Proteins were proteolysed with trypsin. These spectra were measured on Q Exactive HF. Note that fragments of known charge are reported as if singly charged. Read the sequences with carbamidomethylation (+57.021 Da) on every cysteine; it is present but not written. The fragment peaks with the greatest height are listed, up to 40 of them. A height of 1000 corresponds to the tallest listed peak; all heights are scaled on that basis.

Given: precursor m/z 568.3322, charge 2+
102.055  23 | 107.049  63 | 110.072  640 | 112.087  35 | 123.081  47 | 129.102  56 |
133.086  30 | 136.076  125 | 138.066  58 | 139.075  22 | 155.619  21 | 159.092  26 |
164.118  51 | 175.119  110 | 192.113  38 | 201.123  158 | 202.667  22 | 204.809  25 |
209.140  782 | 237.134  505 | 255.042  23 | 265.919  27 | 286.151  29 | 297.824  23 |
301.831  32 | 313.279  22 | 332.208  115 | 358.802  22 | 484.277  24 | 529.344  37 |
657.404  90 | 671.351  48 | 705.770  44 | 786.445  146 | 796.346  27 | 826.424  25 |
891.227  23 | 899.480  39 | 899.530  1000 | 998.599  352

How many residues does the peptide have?
9 residues long.

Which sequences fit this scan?
- HVLEQLLQR [99%]

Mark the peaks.
imm E: 102.055
imm H: 110.072
imm R-NH3: 112.087
y1: 175.119
a2: 209.140
b2: 237.134
y2-NH3: 286.151
b3-H2O: 332.208
internal-LEQL: 484.277
y4: 529.344
y5: 657.404
y6: 786.445
y7: 899.530
y8: 998.599

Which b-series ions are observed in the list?
b2.

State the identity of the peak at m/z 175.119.
m/z 175.119 represents y1, namely the last residue (R), charge 1+.

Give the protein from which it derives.
Acetolactate synthase (ilvG, P73913), residues 346 to 354.